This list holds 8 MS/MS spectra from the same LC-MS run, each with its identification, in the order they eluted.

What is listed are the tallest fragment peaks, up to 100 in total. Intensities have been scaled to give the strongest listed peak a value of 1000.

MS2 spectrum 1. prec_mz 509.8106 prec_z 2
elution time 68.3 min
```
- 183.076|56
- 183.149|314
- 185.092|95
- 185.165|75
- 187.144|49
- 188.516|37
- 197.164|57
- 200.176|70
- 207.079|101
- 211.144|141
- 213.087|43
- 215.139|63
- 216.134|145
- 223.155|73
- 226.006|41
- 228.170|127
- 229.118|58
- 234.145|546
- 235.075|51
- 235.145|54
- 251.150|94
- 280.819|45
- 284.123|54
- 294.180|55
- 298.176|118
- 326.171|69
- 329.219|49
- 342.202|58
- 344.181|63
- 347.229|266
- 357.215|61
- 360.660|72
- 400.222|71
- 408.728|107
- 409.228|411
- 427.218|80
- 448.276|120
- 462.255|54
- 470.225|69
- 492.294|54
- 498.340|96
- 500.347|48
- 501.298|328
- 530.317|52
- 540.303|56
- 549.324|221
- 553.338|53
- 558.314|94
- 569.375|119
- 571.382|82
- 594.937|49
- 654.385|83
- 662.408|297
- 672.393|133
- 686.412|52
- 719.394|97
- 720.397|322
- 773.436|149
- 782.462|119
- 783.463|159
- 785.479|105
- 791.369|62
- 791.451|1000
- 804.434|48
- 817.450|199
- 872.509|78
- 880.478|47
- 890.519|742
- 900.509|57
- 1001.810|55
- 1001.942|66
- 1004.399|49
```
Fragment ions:
234.145 y(2) +SK
347.229 y(3) +L
448.276 y(4) +T
549.324 y(5) +T
662.408 y(6) +L
791.451 y(7) +E
890.519 y(8) +V
228.170 b(2) +KV
357.215 b(3) +E
672.393 b(6) +LTT
785.479 b(7) +L
872.509 b(8) +S
216.134 y(2)-H2O
773.436 y(7)-H2O
211.144 b(2)-NH3
553.338 b(5)-H2O
654.385 b(6)-H2O
200.176 a(2)
329.219 a(3)
501.298 prec-NH3^2
187.144 LT-CO internal
215.139 LT internal
229.118 VE internal
326.171 ELT-H2O internal
342.202 VEL internal
344.181 ELT internal
Rank 1: KVELTTLSK
Reliability: very high, 99%
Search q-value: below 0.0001
Source protein: Phosphoglucomutase/phosphomannomutase family protein (CT0260, Q8KFR2)
Protein's organism: Chlorobaculum tepidum

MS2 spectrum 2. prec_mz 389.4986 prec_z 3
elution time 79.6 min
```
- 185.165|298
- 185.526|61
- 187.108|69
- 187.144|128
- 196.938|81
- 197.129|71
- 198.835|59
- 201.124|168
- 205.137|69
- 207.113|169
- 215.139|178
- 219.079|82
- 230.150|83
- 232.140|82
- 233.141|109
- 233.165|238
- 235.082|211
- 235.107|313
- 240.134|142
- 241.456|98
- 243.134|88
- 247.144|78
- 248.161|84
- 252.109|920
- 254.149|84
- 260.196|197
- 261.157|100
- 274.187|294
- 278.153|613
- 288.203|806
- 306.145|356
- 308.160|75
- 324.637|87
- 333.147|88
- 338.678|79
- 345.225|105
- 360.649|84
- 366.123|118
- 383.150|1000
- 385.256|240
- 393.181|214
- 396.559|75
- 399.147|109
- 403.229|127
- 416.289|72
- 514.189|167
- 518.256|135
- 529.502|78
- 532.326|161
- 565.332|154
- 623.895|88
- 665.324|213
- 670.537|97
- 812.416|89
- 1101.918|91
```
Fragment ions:
278.153 y(2) +MK
393.181 y(3) +D
252.109 b(2) +NH
383.150 b(3) +M
514.189 b(4) +M
235.082 b(2)-NH3
366.123 b(3)-NH3
Rank 1: NHMMM[Oxidation]IDMK
Reliability: high, 95%
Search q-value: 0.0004
Source protein: Adenylylsulfate reductase, alpha subunit (apsA, Q8KE27)
Protein's organism: Chlorobaculum tepidum

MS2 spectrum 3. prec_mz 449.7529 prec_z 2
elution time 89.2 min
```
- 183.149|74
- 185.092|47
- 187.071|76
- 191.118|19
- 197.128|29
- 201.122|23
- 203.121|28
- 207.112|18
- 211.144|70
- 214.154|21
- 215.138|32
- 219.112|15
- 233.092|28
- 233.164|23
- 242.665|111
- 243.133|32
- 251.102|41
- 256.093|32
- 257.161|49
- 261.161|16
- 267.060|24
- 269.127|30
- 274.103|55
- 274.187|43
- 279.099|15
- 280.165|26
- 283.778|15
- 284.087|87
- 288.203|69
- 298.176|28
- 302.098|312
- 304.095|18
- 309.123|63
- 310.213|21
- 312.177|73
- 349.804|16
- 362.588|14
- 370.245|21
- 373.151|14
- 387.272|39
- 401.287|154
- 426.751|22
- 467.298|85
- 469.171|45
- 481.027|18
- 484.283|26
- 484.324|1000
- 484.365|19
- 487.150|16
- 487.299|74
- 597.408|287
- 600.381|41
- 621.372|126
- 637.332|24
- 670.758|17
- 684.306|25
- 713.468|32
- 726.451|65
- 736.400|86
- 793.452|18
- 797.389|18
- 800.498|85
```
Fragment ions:
274.187 y(2) +VR
387.272 y(3) +I
484.324 y(4) +P
242.665 y(4)^2
597.408 y(5) +L
726.451 y(6) +E
302.098 b(3) +DGE
257.161 y(2)-NH3
370.245 y(3)-NH3
467.298 y(4)-NH3
284.087 b(3)-H2O
274.103 a(3)
183.149 LP-CO internal
187.071 GE internal
211.144 LP internal
215.138 EL-CO internal
243.133 EL internal
310.213 PIV internal
Rank 1: DGELPIVR
Reliability: very high, 99%
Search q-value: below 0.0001
Source protein: alanine dehydrogenase (CT0650, Q8KEN6)
Protein's organism: Chlorobaculum tepidum

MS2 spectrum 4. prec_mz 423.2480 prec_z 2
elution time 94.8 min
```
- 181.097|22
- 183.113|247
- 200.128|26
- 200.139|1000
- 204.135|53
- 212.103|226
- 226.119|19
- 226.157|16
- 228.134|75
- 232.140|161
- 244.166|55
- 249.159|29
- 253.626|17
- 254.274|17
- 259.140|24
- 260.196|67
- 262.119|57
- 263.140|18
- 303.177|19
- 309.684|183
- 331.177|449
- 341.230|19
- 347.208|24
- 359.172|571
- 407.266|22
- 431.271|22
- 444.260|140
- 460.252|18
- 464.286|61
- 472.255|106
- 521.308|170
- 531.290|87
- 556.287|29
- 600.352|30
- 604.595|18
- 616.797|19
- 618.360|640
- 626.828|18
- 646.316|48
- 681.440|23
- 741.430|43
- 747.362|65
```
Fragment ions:
260.196 y(2) +IK
407.266 y(3) +F
464.286 y(4) +G
521.308 y(5) +G
618.360 y(6) +P
309.684 y(6)^2
228.134 b(2) +NL
200.139 a(2)
212.103 PGG internal
262.119 GGF internal
359.172 PGGF internal
472.255 PGGFI internal
Rank 1: NLPGGFIK
Reliability: very high, 99%
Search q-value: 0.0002
Source protein: Carboxyl-terminal protease (ctpA-1, Q8KD83)
Protein's organism: Chlorobaculum tepidum

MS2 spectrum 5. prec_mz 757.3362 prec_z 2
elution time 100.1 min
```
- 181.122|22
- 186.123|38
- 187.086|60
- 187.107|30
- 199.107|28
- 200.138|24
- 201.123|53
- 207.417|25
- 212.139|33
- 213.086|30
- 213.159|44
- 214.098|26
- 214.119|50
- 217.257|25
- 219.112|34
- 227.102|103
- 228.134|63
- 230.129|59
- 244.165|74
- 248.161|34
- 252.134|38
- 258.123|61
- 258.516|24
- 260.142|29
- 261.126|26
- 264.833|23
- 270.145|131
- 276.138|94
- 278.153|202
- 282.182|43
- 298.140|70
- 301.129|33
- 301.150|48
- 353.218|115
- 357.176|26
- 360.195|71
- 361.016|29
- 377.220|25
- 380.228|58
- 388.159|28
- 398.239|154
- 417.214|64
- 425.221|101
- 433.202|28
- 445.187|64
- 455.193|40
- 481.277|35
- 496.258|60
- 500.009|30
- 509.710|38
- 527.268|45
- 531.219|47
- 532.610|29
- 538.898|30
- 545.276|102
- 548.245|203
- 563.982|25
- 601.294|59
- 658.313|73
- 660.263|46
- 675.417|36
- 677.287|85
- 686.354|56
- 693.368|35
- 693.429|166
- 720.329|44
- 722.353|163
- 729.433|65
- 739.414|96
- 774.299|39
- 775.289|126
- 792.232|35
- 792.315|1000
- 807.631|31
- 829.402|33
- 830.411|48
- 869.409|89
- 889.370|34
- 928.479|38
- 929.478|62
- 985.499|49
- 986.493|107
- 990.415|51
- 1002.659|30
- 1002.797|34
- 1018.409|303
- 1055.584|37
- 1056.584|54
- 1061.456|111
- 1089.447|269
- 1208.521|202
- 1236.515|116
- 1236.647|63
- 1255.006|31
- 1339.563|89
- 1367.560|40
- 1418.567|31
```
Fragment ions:
278.153 y(2) +MK
425.221 y(3) +F
496.258 y(4) +A
722.353 y(6) +PE
548.245 b(4)
677.287 b(5) +E
792.315 b(6) +D
889.370 b(7) +P
445.187 b(7)^2
1018.409 b(8) +E
509.710 b(8)^2
1089.447 b(9) +A
1236.515 b(10) +F
1367.560 b(11) +M
260.142 y(2)-H2O
261.126 y(2)-NH3
531.219 b(4)-NH3
660.263 b(5)-NH3
774.299 b(6)-H2O
775.289 b(6)-NH3
990.415 a(8)
1061.456 a(9)
1208.521 a(10)
1339.563 a(11)
199.107 PE-CO internal
213.086 DP internal
219.112 AF internal
227.102 PE internal
298.140 PEA internal
Rank 1: REFDEDPEAFMK
Reliability: very high, 99%
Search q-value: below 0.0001
Source protein: Magnesium-chelatase 38 kDa subunit (bchI, Q93SW1)
Protein's organism: Chlorobaculum tepidum

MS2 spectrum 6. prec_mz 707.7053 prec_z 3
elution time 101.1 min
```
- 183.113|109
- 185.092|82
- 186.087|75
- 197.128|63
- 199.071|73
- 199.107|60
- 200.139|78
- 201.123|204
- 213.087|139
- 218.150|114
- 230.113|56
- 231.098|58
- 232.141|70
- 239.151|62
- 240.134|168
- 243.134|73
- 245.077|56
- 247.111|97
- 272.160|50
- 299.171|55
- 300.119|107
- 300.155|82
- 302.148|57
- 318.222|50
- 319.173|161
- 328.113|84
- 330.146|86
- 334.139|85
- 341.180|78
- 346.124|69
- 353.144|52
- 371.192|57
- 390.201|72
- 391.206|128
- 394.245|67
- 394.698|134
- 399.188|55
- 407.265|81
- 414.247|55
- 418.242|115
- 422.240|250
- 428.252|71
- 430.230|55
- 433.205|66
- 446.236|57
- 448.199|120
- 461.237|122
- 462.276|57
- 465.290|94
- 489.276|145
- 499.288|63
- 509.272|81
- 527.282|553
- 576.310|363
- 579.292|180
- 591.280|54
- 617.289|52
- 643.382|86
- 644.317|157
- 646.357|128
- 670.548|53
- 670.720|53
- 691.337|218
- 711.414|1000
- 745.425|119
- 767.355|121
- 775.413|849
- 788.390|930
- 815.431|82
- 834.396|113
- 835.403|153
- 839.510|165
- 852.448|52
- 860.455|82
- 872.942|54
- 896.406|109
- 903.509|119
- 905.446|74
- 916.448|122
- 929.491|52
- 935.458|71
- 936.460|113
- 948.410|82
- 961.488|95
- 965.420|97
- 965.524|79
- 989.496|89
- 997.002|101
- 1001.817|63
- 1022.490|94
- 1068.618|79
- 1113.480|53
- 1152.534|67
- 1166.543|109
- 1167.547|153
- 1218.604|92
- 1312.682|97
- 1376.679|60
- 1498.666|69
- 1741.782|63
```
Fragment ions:
579.292 y(5)
775.413 y(7) +PV
903.509 y(8) +K
1376.679 y(12)
961.488 y(17)^2
997.002 y(18)^2 +A
200.139 b(2) +KA
428.252 b(4) +LD
499.288 b(5) +A
646.357 b(6) +F
745.425 b(7) +V
860.455 b(8) +D
989.496 b(9) +E
1218.604 b(11) +TQ
414.247 y(4)-CH4SO
711.414 y(7)-CH4SO
839.510 y(8)-CH4SO
1068.618 y(10)-CH4SO
1312.682 y(12)-CH4SO
929.491 y(17)-CH4SO^2
183.113 b(2)-NH3
Rank 1: KALDAFVDETQKPVTGM[Oxidation]VR
Reliability: very high, 99%
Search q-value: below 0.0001
Source protein: Argininosuccinate synthase (argG, Q8KDE0)
Protein's organism: Chlorobaculum tepidum
Likely co-fragmented peptide: SLANIM[Oxidation]ELPPGEK [z=2] - b(2) 201.123, b(3) 272.160, y(4) 430.230, y(5) 527.282, y(8) 916.448

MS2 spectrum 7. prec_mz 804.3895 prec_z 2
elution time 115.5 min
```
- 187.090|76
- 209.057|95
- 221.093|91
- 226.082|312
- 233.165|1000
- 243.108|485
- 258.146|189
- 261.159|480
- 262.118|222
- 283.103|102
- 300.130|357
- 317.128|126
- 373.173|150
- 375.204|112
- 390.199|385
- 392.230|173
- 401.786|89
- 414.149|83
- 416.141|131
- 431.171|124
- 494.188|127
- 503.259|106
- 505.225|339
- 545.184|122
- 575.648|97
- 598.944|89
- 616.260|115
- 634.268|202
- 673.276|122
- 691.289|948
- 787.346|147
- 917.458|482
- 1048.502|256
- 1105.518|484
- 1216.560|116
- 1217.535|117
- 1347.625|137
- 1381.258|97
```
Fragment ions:
390.199 y(3) +NEK
505.225 y(4) +D
634.268 y(5) +E
691.289 y(6) +G
917.458 y(8) +IL
1048.502 y(9) +M
1105.518 y(10) +G
1347.625 y(12) +NQ
261.159 b(2) +LF
375.204 b(3) +N
503.259 b(4) +Q
258.146 y(2)-H2O
373.173 y(3)-NH3
616.260 y(5)-H2O
673.276 y(6)-H2O
787.346 y(7)-NH3
1216.560 y(11)-NH3
233.165 a(2)
243.108 NQ internal
262.118 FN internal
300.130 NQG internal
317.128 QGM internal
416.141 GEDN internal
431.171 NQGM internal
Rank 1: LFNQGMILGEDNEK
Reliability: very high, 99%
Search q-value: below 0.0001
Source protein: Leucine--tRNA ligase (leuS, Q8KBY2)
Protein's organism: Chlorobaculum tepidum

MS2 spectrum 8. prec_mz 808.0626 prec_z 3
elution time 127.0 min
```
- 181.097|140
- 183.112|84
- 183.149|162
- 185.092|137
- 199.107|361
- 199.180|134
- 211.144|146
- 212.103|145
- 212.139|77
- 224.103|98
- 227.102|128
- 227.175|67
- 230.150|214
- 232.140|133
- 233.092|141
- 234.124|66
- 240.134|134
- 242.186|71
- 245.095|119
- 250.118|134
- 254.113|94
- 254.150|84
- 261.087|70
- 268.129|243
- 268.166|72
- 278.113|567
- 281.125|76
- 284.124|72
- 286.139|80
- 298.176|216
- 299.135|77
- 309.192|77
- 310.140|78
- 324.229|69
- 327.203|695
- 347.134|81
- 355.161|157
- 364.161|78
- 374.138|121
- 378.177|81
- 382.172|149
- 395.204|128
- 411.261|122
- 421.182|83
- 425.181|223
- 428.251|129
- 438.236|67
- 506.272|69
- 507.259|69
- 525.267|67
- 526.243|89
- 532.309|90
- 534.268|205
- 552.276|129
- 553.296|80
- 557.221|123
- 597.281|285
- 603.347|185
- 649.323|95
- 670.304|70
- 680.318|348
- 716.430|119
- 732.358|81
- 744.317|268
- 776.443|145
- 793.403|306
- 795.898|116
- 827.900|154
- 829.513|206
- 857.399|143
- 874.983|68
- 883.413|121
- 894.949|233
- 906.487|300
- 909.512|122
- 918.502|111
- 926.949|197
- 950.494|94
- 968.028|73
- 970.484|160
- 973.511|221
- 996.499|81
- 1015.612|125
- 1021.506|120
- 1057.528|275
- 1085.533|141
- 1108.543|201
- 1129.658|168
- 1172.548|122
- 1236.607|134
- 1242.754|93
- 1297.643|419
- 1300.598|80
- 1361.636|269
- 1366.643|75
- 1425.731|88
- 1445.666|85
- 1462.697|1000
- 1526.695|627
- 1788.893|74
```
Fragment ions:
232.140 y(2) +GR
395.204 y(3) +Y
526.243 y(4) +M
597.281 y(5) +A
744.317 y(6) +M[Oxidation]
857.399 y(7) +L
970.484 y(8) +L
1172.548 y(10) +SD
1300.598 y(11) +Q
1526.695 y(13) +PE
827.900 y(14)^2 +K
926.949 y(16)^2 +PT
212.103 b(3) +GGP
299.135 b(4) +S
378.177 y(3)-NH3
680.318 y(6)-CH4SO
793.403 y(7)-CH4SO
906.487 y(8)-CH4SO
1108.543 y(10)-CH4SO
1236.607 y(11)-CH4SO
1462.697 y(13)-CH4SO
795.898 y(14)-CH4SO^2
1788.893 y(16)-CH4SO
894.949 y(16)-CH4SO^2
281.125 b(4)-H2O
382.172 b(5)-H2O
552.276 b(7)-H2O
268.129 PST-H2O internal
268.166 GLP internal
286.139 PST internal
309.192 PTK-H2O internal
327.203 PTK internal
355.161 PEQ internal
553.296 PTKPE internal
557.221 PEQSD internal
670.304 PEQSDL internal
Rank 1: GGPSTGLPTKPEQSDLLM[Oxidation]AMYGR
Reliability: very high, 99%
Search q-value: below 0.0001
Source protein: Alpha oxoglutarate ferredoxin oxidoreductase, alpha subunit (CT0163, Q8KG07)
Protein's organism: Chlorobaculum tepidum

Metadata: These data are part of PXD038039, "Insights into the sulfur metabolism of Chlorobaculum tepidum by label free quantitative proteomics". Species: Chlorobaculum tepidum TLS. Sample details: material: whole cell lysate; time: 20 hours post incubation. Digest: trypsin. Fragment ions were generated by HCD.